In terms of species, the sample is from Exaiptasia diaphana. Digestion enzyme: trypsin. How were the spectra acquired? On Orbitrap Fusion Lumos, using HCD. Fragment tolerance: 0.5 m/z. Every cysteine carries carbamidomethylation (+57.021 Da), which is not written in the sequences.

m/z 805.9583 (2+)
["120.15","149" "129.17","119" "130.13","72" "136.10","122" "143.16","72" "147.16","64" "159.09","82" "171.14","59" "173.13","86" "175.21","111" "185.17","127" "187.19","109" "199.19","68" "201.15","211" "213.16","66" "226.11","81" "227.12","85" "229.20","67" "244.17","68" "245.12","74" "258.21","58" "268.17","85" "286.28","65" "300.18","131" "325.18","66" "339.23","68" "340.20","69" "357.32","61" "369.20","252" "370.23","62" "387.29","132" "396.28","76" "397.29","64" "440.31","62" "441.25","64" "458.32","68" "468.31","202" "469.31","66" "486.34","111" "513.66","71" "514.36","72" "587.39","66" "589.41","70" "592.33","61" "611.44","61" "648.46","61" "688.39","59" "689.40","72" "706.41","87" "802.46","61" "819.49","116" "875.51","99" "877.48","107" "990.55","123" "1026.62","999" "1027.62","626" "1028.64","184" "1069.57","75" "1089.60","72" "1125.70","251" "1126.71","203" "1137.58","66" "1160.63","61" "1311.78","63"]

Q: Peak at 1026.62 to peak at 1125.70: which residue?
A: Here the gap is 99.08, a match for valine (V) with its residue mass of 99.07.

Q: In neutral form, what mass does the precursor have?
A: By the relation M = (m/z − 1.00728) × 2, M is 1609.902 Da.

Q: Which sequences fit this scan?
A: AEVSVVPQLVSDLVR
Assignment confidence: confident, 99%

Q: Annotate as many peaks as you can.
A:
175.21,y1
589.41,y5
688.39,y6
1026.62,y9
1125.70,y10
1311.78,y12
201.15,b2
300.18,b3
486.34,b5
369.20,b4-H2O
468.31,b5-H2O
173.13,a2
458.32,a5
387.29,y3 or b4
370.23,b4-H2O iso1
1027.62,y9 iso1
1126.71,y10 iso1

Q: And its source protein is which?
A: Glycine--tRNA ligase (A0A913WR46), residues 705 to 719.

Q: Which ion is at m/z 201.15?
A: The signal at m/z 201.15 is annotated b2: the first 2 residues (AE), charge 1+.

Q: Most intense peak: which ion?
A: m/z 1026.62 is identified as y9, representing the last 9 residues (PQLVSDLVR), charge 1+.

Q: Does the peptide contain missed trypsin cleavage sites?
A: It has none.